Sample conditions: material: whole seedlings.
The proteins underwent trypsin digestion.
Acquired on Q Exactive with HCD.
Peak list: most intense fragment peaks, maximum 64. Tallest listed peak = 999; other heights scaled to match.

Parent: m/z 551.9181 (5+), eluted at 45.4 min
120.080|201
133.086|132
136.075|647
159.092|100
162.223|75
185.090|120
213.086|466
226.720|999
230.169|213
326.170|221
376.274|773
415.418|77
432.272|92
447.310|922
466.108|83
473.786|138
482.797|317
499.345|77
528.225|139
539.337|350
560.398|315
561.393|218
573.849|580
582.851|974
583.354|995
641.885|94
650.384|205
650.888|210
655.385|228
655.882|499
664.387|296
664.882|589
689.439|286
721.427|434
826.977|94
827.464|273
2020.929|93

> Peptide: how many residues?
18 residues long.

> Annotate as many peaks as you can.
376.274 -> y(1) | 447.310 -> y(2) | 560.398 -> y(3) | 689.439 -> y(4) | 432.272 -> b(3)++ | 482.797 -> b(4)++ | 539.337 -> b(5)++ | 582.851 -> b(6)++ | 664.387 -> b(7)++ | 826.977 -> b(10)++ | 473.786 -> b(4)-H2O++ | 573.849 -> b(6)-H2O++ | 655.385 -> b(7)-H2O++ | 655.882 -> b(7)-NH3++ | 185.090 -> int PD-CO | 213.086 -> int PD | 326.170 -> int LPD | 528.225 -> int PDLSD | 120.080 -> F immonium | 136.075 -> Y immonium | 230.169 -> tag ion | 561.393 -> y(3) isotope | 583.354 -> b(6)++ isotope

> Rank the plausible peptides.
[+229.1629]-K[+229.1629]FETLSYLPDLSDVELAK[+229.1629], 0.99

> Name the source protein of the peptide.
Ribulose bisphosphate carboxylase small subunit 2B, chloroplastic (RBCS-2B, P10797), residues 66 to 83; the same sequence is also encoded elsewhere (other genes: 3).

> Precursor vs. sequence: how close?
The calculated value is m/z 551.9206, and the resulting error is -4.4 ppm.

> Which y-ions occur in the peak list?
y1, y2, y3 and y4.

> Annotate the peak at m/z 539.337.
m/z 539.337 = b(5)++; the first 5 residues (KFETL), charge 2+.